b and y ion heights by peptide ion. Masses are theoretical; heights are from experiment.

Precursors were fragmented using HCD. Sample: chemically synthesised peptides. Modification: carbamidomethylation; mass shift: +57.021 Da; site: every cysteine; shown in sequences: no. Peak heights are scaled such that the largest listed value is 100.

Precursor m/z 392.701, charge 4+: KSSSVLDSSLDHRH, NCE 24
> 156.077:24 [y1]
> 225.122:3 [y3^2+]
> 312.178:6 [y2]
> 339.178:3 [y5^2+]
> 360.512:10 [y9^3+]
> 382.694:10 [y6^2+]
> 390.198:22 [b4]
> 426.210:37 [y7^2+]
> 449.237:9 [y3]
> 483.723:100 [y8^2+]
> 489.267:50 [b5]
> 540.265:42 [y9^2+]
> 560.280:5 [b11^2+]
> 564.264:6 [y4]
> 602.351:3 [b6]
> 677.348:3 [y5]

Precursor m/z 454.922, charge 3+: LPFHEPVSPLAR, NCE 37
> 175.119:49 [y1]
> 211.144:24 [b2]
> 228.650:38 [y4^2+]
> 246.156:20 [y2]
> 272.166:8 [y5^2+]
> 358.213:6 [b3]
> 359.240:32 [y3]
> 456.293:100 [y4]
> 503.277:14 [y9^2+]
> 543.325:97 [y5]
> 624.314:20 [b5]
> 642.393:10 [y6]
> 739.446:89 [y7]
> 868.489:23 [y8]
> 1005.548:7 [y9]

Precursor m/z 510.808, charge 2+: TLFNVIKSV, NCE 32
> 118.086:8 [y1]
> 205.118:27 [y2]
> 215.139:100 [b2]
> 333.213:88 [y3]
> 403.742:5 [y7^2+]
> 446.297:51 [y4]
> 476.250:10 [b4]
> 545.366:25 [y5]
> 575.319:14 [b5]
> 659.409:42 [y6]
> 688.403:3 [b6]
> 806.477:79 [y7]
> 903.530:4 [b8]
> 919.561:3 [y8]

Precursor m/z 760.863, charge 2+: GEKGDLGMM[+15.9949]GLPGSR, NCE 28
> 175.119:8 [y1]
> 187.071:5 [b2]
> 315.166:6 [b3]
> 319.172:5 [y3]
> 372.188:7 [b4]
> 416.225:100 [y4]
> 487.215:35 [b5]
> 529.309:6 [y5]
> 575.273:4 [y11^2+]
> 586.331:22 [y6]
> 600.299:27 [b6]
> 657.320:6 [b7]
> 667.831:69 [y13^2+]
> 732.353:7 [y14^2+]
> 733.366:20 [y7]
> 788.361:11 [b8]
> 864.407:11 [y8]
> 921.428:51 [y9]
> 935.396:6 [b9]
> 992.418:4 [b10]
> 1034.512:30 [y10]
> 1105.502:36 [b11]
> 1149.539:8 [y11]
> 1206.561:41 [y12]
> 1346.608:3 [b14]

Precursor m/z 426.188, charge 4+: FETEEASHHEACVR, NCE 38
> 175.119:51 [y1]
> 274.187:10 [y2]
> 277.118:30 [b2]
> 378.166:6 [b3]
> 386.182:47 [y6^2+]
> 434.218:23 [y3]
> 454.711:34 [y7^2+]
> 498.227:15 [y8^2+]
> 505.255:54 [y4]
> 533.746:23 [y9^2+]
> 598.267:13 [y10^2+]
> 634.298:85 [y5]
> 662.789:5 [y11^2+]
> 771.357:100 [y6]
> 908.416:7 [y7]
> 995.448:7 [y8]